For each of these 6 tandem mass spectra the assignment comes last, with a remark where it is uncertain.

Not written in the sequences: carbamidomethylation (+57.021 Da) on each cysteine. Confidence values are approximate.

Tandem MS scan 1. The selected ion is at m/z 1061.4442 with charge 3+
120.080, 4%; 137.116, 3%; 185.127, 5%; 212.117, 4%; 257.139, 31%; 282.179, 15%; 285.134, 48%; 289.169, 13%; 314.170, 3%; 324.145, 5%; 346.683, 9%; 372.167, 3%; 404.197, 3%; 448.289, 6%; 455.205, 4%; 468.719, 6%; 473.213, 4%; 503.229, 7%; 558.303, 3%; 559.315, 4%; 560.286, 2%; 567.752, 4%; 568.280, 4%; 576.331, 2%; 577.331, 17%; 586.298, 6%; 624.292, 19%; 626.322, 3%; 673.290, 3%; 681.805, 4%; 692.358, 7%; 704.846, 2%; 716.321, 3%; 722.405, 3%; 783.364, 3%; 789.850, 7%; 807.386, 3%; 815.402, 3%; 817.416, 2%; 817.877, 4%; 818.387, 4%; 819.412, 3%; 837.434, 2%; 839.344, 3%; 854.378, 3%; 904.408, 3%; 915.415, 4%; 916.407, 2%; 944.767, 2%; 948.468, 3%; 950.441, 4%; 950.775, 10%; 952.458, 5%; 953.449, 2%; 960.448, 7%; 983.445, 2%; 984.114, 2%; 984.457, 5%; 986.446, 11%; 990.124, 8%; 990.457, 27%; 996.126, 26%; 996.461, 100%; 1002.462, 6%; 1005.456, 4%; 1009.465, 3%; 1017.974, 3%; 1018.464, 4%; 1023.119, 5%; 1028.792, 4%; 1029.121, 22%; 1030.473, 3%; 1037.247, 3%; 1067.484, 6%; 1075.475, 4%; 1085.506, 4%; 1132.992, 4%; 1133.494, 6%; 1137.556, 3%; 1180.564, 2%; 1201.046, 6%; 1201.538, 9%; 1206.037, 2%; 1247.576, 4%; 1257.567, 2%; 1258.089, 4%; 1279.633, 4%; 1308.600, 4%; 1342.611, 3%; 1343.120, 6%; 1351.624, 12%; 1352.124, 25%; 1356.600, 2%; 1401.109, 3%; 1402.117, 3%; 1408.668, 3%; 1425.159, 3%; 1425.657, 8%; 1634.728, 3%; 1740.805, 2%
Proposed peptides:
1) HFSTLK[Label:13C(6)15N(2)]DDDLVEFS[Phospho]DLES[Phospho]EDDER[Label:13C(6)15N(4)]PR[Label:13C(6)15N(4)]	high
Formula: C109[13C]18H194N24[15N]10O56P2 | Calculated monoisotopic mass: 3181.3161 Da | Protein's organism: Homo sapiens
Interpreted peaks:
b2+: 285.134
a2+: 257.139
y10-H3PO4++: 624.292
y4+: 577.331
y2+: 282.179
y4++: 289.169
y5++: 346.683
y5+: 692.358
y8-H3PO4++: 503.229
b9+: 1067.484
y3+: 448.289
y7++: 468.719
b5+: 586.298
b8+: 952.458
y1+: 185.127
b11+: 1279.633
b4-H2O+: 455.205
parent-H3PO4+++: 1028.792
y9-H3PO4++: 567.752
imm F: 120.080
y11-H3PO4++: 681.805
y4-H2O+: 559.315
y8-H3PO4+: 1005.456
y10-H3PO4+: 1247.576
b4+: 473.213
a5+: 558.303
y6++: 404.197
b12+: 1408.668
b3+: 372.167
b6+: 722.405
y6+: 807.386
b7+: 837.434
b8+ iso1: 953.449
b12++: 704.846
b10+: 1180.564

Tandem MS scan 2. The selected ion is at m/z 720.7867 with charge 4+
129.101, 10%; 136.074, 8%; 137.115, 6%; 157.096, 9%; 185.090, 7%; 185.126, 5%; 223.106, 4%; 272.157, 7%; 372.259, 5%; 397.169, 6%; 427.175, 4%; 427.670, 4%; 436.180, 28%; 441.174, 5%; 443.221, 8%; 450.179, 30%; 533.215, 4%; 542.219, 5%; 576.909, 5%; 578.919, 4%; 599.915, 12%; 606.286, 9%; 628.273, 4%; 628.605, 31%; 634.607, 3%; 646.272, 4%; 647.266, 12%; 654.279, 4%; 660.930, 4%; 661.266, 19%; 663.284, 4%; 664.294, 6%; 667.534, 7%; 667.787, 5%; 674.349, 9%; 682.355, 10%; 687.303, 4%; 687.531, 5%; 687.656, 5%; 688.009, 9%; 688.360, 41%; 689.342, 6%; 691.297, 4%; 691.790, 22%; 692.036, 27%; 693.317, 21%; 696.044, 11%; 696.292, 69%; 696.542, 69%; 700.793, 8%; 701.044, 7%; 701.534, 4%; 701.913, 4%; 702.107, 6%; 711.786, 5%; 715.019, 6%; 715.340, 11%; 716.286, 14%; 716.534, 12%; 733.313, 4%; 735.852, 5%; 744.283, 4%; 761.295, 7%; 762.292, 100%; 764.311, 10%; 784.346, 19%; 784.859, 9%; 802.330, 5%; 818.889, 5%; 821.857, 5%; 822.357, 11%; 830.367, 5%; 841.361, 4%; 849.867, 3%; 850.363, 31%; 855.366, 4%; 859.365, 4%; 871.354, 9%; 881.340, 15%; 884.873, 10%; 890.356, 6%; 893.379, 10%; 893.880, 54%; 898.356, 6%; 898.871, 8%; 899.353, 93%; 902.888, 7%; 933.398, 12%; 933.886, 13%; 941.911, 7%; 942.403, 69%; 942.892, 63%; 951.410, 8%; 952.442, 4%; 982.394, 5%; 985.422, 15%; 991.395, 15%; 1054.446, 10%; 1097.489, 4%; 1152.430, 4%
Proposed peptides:
1) DR[Label:13C(6)15N(4)]DYSDHPSGGSYR[Label:13C(6)15N(4)]DS[Phospho]YESYGNSR[Label:13C(6)15N(4)]	medium
2) DR[Label:13C(6)15N(4)]DYSDHPSGGS[Phospho]YR[Label:13C(6)15N(4)]DSYESYGNSR[Label:13C(6)15N(4)]	very low
Interpreted peaks for the first candidate:
b6+: 762.292
b7+: 899.353
parent-H3PO4++++: 696.292
parent-H3PO4++++ iso1: 696.542
y17-H3PO4++: 942.403
y17-H3PO4++ iso1: 942.892
y16-H3PO4++: 893.880
y15-H3PO4++: 850.363
b7++: 450.179
y23++++: 692.036
y6+: 693.317
y17+++: 661.266
b7-H2O+: 881.340
y17++: 991.395
y8+: 985.422
parent-H2O++++: 716.286
parent-NH3++++: 716.534
b5+: 647.266
y7+: 822.357
y9-H3PO4+: 1054.446
a7+: 871.354
y5+: 606.286
y4+: 443.221
imm Y: 136.074
y3-NH3++: 185.090
y2+: 272.157
y15-H2O++: 890.356
b3+: 397.169
y14-H3PO4++: 821.857
y1+: 185.126
b15+++: 576.909
b9++: 542.219
y17-H2O++: 982.394
b7-H2O++: 441.174
b9-H2O++: 533.215
b6-H2O+: 744.283
y9+: 1152.430

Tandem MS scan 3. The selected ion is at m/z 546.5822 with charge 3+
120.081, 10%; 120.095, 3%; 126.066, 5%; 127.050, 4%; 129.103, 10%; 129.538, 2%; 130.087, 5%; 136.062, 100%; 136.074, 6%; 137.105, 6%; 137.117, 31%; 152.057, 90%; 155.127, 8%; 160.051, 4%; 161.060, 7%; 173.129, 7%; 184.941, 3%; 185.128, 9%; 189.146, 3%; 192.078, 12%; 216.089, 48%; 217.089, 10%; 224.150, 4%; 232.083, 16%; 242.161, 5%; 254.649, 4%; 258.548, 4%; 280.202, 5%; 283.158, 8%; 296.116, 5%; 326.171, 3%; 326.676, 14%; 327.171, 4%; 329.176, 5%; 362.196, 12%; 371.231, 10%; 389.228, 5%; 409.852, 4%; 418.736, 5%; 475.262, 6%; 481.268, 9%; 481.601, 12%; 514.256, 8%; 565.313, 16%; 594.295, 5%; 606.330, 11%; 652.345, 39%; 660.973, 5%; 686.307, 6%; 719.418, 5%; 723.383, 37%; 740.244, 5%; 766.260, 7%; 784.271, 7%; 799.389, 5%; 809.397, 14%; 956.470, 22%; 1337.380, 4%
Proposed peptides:
1) R[Label:13C(6)15N(4)]LS[Phospho]S[Phospho]TSLASGHSVR[Label:13C(6)15N(4)]	low
2) R[Label:13C(6)15N(4)]LS[Phospho]STS[Phospho]LASGHSVR[Label:13C(6)15N(4)]	very low
3) R[Label:13C(6)15N(4)]LSS[Phospho]T[Phospho]SLASGHSVR[Label:13C(6)15N(4)]	very low
4) R[Label:13C(6)15N(4)]LSS[Phospho]TS[Phospho]LASGHSVR[Label:13C(6)15N(4)]	very low
Protein's organism: Homo sapiens
Interpreted peaks for the first candidate:
y6+: 652.345
y7+: 723.383
y5+: 565.313
y6++: 326.676
y7++: 362.196
y3+: 371.231
y1+: 185.128
y5++: 283.158
b6-H2O+: 784.271
y8++: 418.736
b2+: 280.202
y4++: 254.649
y6++ iso1: 327.171

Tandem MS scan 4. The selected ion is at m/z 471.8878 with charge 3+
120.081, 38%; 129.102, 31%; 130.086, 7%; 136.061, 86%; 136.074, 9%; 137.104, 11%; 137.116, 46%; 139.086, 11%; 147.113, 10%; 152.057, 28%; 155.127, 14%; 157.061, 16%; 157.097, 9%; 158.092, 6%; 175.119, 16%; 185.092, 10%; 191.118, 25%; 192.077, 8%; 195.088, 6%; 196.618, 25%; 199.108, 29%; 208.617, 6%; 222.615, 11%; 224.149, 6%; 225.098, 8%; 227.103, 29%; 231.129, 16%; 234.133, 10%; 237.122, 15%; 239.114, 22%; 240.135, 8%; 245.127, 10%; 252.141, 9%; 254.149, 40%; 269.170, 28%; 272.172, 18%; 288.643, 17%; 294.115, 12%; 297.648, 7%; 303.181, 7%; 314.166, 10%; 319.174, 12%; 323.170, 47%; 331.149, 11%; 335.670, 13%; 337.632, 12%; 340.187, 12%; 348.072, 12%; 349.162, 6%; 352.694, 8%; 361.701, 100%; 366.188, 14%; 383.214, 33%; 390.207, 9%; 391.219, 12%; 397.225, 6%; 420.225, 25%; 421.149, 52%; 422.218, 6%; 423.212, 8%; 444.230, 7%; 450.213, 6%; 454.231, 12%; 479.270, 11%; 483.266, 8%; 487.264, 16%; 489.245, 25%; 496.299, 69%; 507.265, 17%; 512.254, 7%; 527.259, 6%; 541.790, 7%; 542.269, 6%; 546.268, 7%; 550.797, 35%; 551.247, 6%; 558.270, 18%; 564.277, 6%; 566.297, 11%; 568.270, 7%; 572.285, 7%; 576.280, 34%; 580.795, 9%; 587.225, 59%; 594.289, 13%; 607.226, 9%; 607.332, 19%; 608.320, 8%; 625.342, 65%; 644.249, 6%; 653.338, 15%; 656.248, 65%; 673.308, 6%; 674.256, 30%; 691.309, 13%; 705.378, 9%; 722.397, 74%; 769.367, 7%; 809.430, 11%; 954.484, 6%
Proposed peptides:
1) SR[Label:13C(6)15N(4)]S[Phospho]PSSPELNNK[Label:13C(6)15N(2)]	high
Formula: C41[13C]12H91N12[15N]6O24P | Calculated monoisotopic mass: 1412.6416 Da | Protein's organism: Homo sapiens
Interpreted peaks:
y6++: 361.701
y6+: 722.397
y4+: 496.299
y5+: 625.342
b5-H2O+: 587.225
b3+: 421.149
b3-H3PO4+: 323.170
y1-H2O+: 137.116
b2+: 254.149
y3+: 383.214
b6-H2O+: 674.256
internal-PE-CO: 199.108
internal-PE: 227.103
y2+: 269.170
b4-H3PO4+: 420.225
y5-H2O+: 607.332
b2-NH3+: 237.122
y1+: 155.127
y3-NH3+: 366.188
b6-H3PO4+: 594.289
b5-H2O++: 294.115
b6-H2O++: 337.632
internal-PELN: 454.231
internal-PEL: 340.187
y7+: 809.430
y4-NH3+: 479.270
internal-PS: 185.092
internal-PS-CO: 157.097
y2-NH3+: 252.141
y5-NH3+: 608.320
y6-H2O++: 352.694
internal-PELNN: 568.270
b6-H3PO4++: 297.648

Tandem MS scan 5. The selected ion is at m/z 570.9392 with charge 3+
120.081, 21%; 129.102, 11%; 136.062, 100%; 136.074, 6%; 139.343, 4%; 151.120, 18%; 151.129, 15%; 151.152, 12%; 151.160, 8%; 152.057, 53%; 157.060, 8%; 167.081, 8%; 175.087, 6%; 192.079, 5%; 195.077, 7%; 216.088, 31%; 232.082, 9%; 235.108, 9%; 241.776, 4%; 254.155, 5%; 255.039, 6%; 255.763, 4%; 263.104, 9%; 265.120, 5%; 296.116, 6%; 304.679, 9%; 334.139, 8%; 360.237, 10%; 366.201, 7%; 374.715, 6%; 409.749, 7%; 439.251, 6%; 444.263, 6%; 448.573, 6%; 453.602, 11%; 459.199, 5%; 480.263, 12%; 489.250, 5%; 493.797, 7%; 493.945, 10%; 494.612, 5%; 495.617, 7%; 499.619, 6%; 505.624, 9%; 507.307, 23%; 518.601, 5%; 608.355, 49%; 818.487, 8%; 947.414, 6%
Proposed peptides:
1) SS[Phospho]PFKVS[Phospho]PLTFGRK	fairly high
2) S[Phospho]SPFKVS[Phospho]PLTFGRK	very low
Formula: C72H117N19O25P2 | Calculated monoisotopic mass: 1709.7943 Da | Protein's organism: Homo sapiens
Interpreted peaks for the first candidate:
y5+: 608.355
y4+: 507.307
imm F: 120.081
y1-H2O+: 129.102
y3+: 360.237
y5++: 304.679
b2-H3PO4+: 157.060
y7+: 818.487
y9-H3PO4++: 493.797
y7++: 409.749
y8-H3PO4++: 444.263
b2+: 255.039
y4++: 254.155

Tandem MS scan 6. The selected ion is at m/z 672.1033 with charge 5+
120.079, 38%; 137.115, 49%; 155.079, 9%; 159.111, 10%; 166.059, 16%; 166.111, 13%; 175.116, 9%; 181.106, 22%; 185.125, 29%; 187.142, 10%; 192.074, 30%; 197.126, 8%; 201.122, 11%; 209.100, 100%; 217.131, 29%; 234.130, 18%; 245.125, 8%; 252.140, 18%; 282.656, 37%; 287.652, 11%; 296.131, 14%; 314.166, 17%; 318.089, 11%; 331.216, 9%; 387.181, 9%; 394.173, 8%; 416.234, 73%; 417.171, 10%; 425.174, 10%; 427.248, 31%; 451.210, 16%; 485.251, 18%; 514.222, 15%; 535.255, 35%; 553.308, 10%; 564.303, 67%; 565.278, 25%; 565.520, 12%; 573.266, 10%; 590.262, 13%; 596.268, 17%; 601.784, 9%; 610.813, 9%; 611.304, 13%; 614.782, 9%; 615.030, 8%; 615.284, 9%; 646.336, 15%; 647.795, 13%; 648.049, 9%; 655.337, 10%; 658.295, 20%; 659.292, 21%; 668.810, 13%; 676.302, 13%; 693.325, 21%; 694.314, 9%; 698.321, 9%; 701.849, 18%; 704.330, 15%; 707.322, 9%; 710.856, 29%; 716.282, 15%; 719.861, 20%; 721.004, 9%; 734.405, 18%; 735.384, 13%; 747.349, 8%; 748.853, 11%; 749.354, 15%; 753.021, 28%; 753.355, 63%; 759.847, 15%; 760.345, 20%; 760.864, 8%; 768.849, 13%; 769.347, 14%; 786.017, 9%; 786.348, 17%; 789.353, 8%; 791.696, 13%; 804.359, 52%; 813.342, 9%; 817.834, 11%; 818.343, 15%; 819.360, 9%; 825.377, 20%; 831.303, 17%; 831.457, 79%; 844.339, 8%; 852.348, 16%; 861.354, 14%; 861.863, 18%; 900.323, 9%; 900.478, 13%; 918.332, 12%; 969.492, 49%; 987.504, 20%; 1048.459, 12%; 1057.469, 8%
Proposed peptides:
1) AHSEK[Label:13C(6)15N(2)]DQPPFGDSDDSVEADK[Label:13C(6)15N(2)]SS[Phospho]PGIHLER[Label:13C(6)15N(4)]	fairly high
2) AHSEK[Label:13C(6)15N(2)]DQPPFGDSDDSVEADK[Label:13C(6)15N(2)]S[Phospho]SPGIHLER[Label:13C(6)15N(4)]	very low
Formula: C118[13C]18H209N32[15N]8O56P | Calculated monoisotopic mass: 3355.4840 Da | Protein's organism: Homo sapiens
Interpreted peaks for the first candidate:
b2+: 209.100
y7+: 831.457
y7++: 416.234
y4+: 564.303
b7+: 804.359
imm F: 120.079
y4++: 282.656
y3+: 427.248
internal-PF-CO: 217.131
y1+: 185.125
a2+: 181.106
b12++: 659.292
y13-H3PO4++: 719.861
y13-H2O++ iso1: 760.345
b6-H2O+: 658.295
y9-H3PO4+: 987.504
internal-K[Label:13C(6)15N(2)]D: 252.140
b16++ iso1: 861.863
y6+: 734.405
b7-H2O+: 786.348
y2+: 314.166
b8++: 451.210
b16-H2O++: 852.348
internal-PPFGD: 514.222
y13-H2O++: 759.847
b15++ iso1: 818.343
y12++: 704.330
y13++ iso1: 769.347
b3+: 296.131
b16++: 861.354
y8-H3PO4+: 900.478
b6+: 676.302
y13++: 768.849
y10++: 611.304
y11++: 668.810
b15++: 817.834
internal-DSD: 318.089
internal-PFGD: 417.171
b4+: 425.174
b10++: 573.266
y12-H3PO4++: 655.337
internal-PG: 155.079
y22+++: 819.360
internal-SVEA: 387.181
b11++: 601.784
internal-PF: 245.125
b7-NH3++: 394.173
y20-H3PO4++: 1057.469

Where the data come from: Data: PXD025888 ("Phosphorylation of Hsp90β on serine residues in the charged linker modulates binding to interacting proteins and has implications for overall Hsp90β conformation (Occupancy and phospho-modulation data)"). The biological source of the sample is Homo sapiens. Source instrument: Orbitrap Fusion.